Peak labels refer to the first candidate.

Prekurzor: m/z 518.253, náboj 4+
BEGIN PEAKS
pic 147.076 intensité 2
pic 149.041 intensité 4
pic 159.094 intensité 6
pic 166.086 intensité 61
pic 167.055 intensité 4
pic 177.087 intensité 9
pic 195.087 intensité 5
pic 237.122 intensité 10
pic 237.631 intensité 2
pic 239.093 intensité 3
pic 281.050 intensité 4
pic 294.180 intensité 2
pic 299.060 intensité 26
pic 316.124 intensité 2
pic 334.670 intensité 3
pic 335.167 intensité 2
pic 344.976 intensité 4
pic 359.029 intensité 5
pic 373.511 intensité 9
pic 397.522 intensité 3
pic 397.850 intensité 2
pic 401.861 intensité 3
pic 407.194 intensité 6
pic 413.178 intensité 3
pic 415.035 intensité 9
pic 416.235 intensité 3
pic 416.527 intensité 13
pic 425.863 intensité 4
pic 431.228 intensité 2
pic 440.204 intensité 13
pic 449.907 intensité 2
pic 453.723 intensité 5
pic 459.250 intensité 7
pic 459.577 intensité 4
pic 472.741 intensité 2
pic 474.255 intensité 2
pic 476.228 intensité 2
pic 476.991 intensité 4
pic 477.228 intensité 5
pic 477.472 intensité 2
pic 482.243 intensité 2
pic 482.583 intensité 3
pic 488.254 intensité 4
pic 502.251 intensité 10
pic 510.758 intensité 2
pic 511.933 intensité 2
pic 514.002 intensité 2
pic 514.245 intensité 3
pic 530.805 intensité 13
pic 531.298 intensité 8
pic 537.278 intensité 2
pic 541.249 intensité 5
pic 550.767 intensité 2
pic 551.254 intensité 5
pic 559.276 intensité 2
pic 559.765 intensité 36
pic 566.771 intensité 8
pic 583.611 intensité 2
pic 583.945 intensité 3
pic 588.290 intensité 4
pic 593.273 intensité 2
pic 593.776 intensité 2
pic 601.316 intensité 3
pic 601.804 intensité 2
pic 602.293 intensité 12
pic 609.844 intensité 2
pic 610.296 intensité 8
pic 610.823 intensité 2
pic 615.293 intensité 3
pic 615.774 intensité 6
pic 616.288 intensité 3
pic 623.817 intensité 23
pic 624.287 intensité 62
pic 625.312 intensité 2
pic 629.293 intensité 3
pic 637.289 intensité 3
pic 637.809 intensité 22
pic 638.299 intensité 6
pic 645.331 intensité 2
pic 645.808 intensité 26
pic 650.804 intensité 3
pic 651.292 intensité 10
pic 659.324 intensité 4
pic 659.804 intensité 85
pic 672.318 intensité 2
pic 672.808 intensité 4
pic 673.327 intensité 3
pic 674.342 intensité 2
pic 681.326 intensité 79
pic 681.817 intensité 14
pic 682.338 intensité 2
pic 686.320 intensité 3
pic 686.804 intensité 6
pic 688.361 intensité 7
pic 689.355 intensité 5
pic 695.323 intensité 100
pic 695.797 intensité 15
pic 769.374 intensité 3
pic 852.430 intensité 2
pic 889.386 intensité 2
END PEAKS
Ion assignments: [(166.086, "y1"), (294.180, "y2"), (488.254, "y4"), (625.312, "y5"), (682.338, "y6"), (588.290, "y16+++"), (195.087, "b2"), (502.251, "b5"), (559.276, "b6"), (477.228, "b9++"), (541.249, "b10++"), (638.299, "b12++"), (425.863, "b12+++"), (550.767, "y10-NH3++"), (629.293, "b12-H2O++"), (686.320, "b13-NH3++"), (474.255, "a5"), (514.002, "precursor-NH3++++")]
Possible identities:
  HGLGHGHEQQHGLGHGHKF [highly likely, 90%]
PTMs: none
Elemental formula: C90H128N34O24
Share of listed intensity explained: 13%
Bonds covered: 12 of 18
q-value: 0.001
Species: Homo sapiens
Measured neutral mass: 2068.983 Da

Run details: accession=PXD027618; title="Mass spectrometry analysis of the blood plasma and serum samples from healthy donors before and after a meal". The material is from Homo sapiens. Healthy donors gave serum before a meal and 3, 5, 7 and 9 h after a meal to follow how microbiota-derived (non-human) peptides in the bloodstream change over time after food intake. Serum peptidomes were searched against a combined human and human-microbiota protein database. Sample conditions: material: blood serum; clinical group: healthy; extract: endogenous peptides (below 10 kDa ultrafiltrate, C18 desalted). Digestion protocol: none (no protease). Instrument | Q Exactive HF.